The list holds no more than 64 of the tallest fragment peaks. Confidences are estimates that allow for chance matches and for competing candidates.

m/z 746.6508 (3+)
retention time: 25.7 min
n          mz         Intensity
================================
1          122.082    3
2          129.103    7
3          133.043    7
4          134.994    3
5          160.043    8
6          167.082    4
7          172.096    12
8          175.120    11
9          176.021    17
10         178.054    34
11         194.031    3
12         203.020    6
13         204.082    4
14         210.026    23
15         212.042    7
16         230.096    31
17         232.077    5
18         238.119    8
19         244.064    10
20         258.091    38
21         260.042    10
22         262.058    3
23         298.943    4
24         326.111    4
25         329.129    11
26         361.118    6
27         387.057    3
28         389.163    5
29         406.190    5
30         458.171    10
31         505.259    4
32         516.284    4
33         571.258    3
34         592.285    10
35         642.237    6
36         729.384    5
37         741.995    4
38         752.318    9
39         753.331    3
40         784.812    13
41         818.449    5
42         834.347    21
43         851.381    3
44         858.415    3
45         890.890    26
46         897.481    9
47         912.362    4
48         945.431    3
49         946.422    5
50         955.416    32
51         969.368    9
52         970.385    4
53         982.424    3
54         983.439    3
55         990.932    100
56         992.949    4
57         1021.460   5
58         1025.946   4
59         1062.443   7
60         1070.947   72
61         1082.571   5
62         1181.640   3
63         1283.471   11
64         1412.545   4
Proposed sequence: PC(+57.02)AELVREPGC(+57.02)GC(+57.02)C(+57.02)SVC(+57.02)AR
Assignment confidence: 0.99
Not ruled out: none
Elemental formula: C86H144N30O30S5 | Theoretical neutral mass: 2236.9268 Da | Error: +1.7 ppm | Intensity explained: 67% | Bonds covered: 15 of 18 | Measured neutral mass: 2236.931 Da | Stretches of unproven order: P9-C11, C17-A18
Marked peaks: 175.120 is y1 +R, 406.190 is y3 +C(+57.02)A, 505.259 is y4 +V, 592.285 is y5 +S, 752.318 is y6 +C(+57.02), 912.362 is y7 +C(+57.02), 969.368 is y8 +G, 1283.471 is y11 +PGC(+57.02), 642.237 is y11^2+, 1412.545 is y12 +E, 784.812 is y13^2+ +R, 834.347 is y14^2+ +V, 890.890 is y15^2+ +L, 955.416 is y16^2+ +E, 990.932 is y17^2+ +A, 1070.947 is y18^2+ +C(+57.02), 258.091 is b2 +PC(+57.02), 329.129 is b3 +A, 458.171 is b4 +E, 571.258 is b5 +L, 389.163 is y3-17, 946.422 is y16-18^2+, 982.424 is y17-17^2+, 1062.443 is y18-17^2+, 230.096 is a2, 204.082 is C(+57.02)A-28 internal, 232.077 is C(+57.02)A internal, 361.118 is C(+57.02)AE internal, 133.043 is immonium C(cam)

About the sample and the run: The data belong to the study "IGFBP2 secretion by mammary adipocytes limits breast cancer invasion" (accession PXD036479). The sample originates from Homo sapiens. Experimental condition: material: conditioned medium; extract: GFP-trap immunoprecipitation after DTBP cross-linking. Proteins were digested with trypsin. Which instrument and fragmentation? Q Exactive HF and HCD.